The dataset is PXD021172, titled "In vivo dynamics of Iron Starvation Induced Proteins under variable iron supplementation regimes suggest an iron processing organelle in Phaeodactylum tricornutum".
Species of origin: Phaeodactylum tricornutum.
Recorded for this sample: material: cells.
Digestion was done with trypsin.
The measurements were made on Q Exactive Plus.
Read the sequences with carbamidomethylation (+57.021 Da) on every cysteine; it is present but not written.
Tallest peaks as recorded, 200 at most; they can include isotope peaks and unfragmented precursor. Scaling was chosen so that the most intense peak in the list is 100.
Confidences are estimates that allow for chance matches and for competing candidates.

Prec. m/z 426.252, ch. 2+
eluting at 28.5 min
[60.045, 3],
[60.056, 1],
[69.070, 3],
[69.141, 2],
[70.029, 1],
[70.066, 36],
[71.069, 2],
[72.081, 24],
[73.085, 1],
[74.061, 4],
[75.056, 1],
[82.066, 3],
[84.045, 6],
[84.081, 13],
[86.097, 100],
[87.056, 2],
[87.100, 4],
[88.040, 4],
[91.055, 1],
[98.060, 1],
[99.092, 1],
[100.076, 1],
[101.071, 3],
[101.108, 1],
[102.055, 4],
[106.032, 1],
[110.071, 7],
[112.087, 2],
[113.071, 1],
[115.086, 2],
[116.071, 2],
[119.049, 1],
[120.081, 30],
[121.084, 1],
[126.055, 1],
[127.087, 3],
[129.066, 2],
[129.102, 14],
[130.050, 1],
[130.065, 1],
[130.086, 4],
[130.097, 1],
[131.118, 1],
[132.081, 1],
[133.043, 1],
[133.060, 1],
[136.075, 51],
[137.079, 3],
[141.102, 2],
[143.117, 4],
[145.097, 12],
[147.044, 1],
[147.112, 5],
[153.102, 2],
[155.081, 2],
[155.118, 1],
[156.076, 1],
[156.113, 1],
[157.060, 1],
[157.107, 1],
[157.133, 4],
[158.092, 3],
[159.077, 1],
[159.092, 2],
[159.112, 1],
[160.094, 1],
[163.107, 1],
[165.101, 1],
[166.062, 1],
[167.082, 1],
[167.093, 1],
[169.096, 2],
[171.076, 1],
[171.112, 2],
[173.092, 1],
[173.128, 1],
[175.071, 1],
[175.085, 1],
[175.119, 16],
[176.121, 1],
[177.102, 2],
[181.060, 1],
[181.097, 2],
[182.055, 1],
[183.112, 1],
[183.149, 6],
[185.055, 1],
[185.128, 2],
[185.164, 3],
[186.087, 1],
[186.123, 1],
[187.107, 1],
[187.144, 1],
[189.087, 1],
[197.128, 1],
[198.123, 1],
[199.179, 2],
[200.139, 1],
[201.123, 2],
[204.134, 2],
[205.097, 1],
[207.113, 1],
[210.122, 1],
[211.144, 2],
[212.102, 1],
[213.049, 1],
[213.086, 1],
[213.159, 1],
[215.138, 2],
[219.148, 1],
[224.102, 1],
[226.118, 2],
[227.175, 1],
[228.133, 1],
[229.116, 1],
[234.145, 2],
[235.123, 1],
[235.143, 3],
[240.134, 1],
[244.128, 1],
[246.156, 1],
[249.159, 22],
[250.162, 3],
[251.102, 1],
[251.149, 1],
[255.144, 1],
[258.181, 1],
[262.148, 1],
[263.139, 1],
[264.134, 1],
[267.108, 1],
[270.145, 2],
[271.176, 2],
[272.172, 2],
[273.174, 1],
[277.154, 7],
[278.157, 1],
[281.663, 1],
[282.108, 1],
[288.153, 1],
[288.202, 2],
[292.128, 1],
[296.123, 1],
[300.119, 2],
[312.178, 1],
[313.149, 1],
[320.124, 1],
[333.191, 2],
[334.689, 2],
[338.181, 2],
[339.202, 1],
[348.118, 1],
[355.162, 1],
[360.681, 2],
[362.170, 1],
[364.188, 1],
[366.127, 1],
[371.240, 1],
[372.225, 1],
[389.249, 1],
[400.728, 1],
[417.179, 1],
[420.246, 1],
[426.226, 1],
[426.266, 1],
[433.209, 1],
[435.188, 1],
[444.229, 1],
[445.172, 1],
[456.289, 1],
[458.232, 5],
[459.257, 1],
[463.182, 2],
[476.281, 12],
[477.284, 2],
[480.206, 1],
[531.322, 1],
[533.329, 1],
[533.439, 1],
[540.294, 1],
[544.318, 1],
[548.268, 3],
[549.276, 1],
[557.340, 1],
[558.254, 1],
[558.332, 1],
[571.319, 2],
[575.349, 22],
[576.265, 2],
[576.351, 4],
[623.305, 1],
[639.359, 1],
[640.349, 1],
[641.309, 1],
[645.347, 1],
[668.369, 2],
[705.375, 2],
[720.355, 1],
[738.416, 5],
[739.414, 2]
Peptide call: LYVSTIR 0.99
Protein's organism: Phaeodactylum tricornutum
Precursor neutral mass: 850.489 Da
What each peak is: 175.119 y1+, 288.202 y2+, 389.249 y3+, 476.281 y4+, 575.349 y5+, 738.416 y6+, 277.154 b2+, 157.107 y1-H2O+, 158.092 y1-NH3+, 271.176 y2-NH3+, 371.240 y3-H2O+, 372.225 y3-NH3+, 459.257 y4-NH3+, 557.340 y5-H2O+, 249.159 a2+, 159.112 int. VS-CO, 169.096 int. VS-H2O, 171.076 int. ST-H2O, 187.107 int. VS, 187.144 int. TI-CO, 189.087 int. ST, 197.128 int. TI-H2O, 215.138 int. TI, 235.143 int. YV-CO, 263.139 int. YV, 270.145 int. VST-H2O, 288.153 int. VST, 60.045 S immonium, 72.081 V immonium, 74.061 T immonium, 86.097 L/I immonium, 112.087 R-NH3 immonium, 136.075 Y immonium, 73.085 V immonium 13C, 87.100 L/I immonium 13C, 137.079 Y immonium 13C, 176.121 y1+ 13C, 250.162 a2+ 13C, 278.157 b2+ 13C, 477.284 y4+ 13C, 576.351 y5+ 13C, 739.414 y6+ 13C